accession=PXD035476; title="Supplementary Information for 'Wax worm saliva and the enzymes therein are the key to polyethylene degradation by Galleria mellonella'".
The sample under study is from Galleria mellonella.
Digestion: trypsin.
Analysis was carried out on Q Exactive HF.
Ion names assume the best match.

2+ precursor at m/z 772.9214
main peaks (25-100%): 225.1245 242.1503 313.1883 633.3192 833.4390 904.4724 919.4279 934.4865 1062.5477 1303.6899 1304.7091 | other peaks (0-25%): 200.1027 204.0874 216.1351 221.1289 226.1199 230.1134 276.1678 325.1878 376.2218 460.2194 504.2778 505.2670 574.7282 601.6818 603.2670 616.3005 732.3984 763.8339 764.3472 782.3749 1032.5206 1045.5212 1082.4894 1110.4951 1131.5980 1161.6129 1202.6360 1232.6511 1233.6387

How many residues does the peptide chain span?
A total of 14 residues.

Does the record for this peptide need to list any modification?
No modifications to list.

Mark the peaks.
200.1027 is int(QA), 225.1245 is b2-NH3, 230.1134 is int(QT), 242.1503 is b2, 313.1883 is b3, 376.2218 is y3, 505.2670 is y4, 616.3005 is y5-NH3, 633.3192 is y5, 732.3984 is y6, 833.4390 is y7, 934.4865 is y8, 1045.5212 is y9-NH3, 1062.5477 is y9, 1161.6129 is y10, 1232.6511 is y11, 1303.6899 is y12

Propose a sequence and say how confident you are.
LQAAVQTTVQETQK, 99%

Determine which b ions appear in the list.
b2 and b3.

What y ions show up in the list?
y3, y4, y5, y6, y7, y8, y9, y10, y11 and y12.

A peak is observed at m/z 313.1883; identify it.
For m/z 313.1883, the assignment is b3: the first 3 residues (LQA), charge 1+.